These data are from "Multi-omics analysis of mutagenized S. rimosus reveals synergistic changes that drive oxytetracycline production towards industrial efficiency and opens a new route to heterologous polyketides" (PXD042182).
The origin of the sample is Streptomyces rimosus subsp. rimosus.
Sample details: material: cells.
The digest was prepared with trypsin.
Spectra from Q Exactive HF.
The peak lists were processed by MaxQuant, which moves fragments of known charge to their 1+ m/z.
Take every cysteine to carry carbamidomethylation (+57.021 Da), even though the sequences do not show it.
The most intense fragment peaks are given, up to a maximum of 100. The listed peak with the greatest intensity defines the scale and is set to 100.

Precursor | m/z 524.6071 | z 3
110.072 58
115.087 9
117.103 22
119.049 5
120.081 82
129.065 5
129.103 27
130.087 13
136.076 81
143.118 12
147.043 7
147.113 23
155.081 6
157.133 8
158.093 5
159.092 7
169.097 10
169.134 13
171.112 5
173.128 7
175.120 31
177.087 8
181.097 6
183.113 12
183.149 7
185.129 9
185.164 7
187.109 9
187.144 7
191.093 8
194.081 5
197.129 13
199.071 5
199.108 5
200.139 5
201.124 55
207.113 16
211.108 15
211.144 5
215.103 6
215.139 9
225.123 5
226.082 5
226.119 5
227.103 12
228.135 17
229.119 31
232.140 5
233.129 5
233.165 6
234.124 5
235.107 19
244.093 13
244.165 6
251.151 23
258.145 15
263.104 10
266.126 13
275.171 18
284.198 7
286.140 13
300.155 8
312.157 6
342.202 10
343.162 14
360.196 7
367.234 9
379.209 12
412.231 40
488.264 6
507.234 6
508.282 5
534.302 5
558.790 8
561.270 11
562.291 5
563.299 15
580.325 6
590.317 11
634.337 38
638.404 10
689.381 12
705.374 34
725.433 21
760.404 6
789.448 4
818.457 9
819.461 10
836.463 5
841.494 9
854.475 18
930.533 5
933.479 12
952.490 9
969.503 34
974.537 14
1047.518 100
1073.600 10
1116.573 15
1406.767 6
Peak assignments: {"147.113": "y1", "275.171": "y2", "412.231": "y3", "638.404": "y5", "725.433": "y6", "854.475": "y7", "969.503": "y8", "1116.573": "y9", "558.790": "y9²⁺", "228.135": "b2", "343.162": "b3", "129.103": "y1-H2O", "130.087": "y1-NH3", "258.145": "y2-NH3", "836.463": "y7-H2O", "211.108": "b2-NH3", "200.139": "a2", "379.209": "int(LHQ)", "110.072": "imm(H)", "120.081": "imm(F)"}
Ranked matches:
1. VQDLFDESILHQK (very high)
Modifications: none; Chemical formula: C70H110N18O23; Intensity explained: 31%; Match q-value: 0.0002; Protein's organism: Streptomyces rimosus